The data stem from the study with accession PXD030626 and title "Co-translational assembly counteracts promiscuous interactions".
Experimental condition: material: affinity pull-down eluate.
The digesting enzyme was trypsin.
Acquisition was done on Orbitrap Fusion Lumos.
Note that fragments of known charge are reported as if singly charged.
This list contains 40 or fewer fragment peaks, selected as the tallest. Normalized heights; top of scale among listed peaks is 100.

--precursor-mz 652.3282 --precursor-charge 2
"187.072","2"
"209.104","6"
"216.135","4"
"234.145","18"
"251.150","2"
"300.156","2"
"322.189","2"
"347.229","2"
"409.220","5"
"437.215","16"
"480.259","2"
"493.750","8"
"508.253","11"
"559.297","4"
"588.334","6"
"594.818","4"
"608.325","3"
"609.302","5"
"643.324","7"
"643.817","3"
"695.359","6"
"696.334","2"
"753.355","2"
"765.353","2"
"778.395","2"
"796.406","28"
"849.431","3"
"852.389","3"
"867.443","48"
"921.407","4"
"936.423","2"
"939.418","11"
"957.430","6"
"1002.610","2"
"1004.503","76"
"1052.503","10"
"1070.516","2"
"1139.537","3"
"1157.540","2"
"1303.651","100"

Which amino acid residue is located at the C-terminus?
K = lysine.

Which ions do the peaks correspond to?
{"1303.651": "p", "1004.503": "y10", "867.443": "y9", "796.406": "y8", "234.145": "y2", "437.215": "b4", "508.253": "b5", "939.418": "b10-H2O", "1052.503": "b11-H2O", "493.750": "y10-H2O 2+", "643.324": "p-H2O 2+", "695.359": "y7", "209.104": "int(HA)", "957.430": "b10", "609.302": "b6", "409.220": "a4", "559.297": "y11 2+", "216.135": "y2-H2O", "594.818": "y12 2+", "643.817": "p-NH3 2+", "852.389": "b9-H2O", "1139.537": "b12-H2O", "608.325": "y6", "849.431": "y9-H2O", "480.259": "a5", "251.150": "int(IH)", "187.072": "b2", "765.353": "b8-H2O", "1157.540": "b12", "696.334": "b7", "1070.516": "b11", "322.189": "int(AIH)", "347.229": "y3", "300.156": "b3", "778.395": "y8-H2O"}

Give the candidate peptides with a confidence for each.
DAIHATSSSSISK
P(correct): 0.99

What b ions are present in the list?
b2, b3, b4, b5, b6, b7, b10, b11 and b12.

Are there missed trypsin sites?
None present.

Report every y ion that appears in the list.
y2, y3, y6, y7, y8, y9, y10, y11 and y12.

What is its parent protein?
Coatomer subunit beta (SEC26, P41810), residues 717 to 729.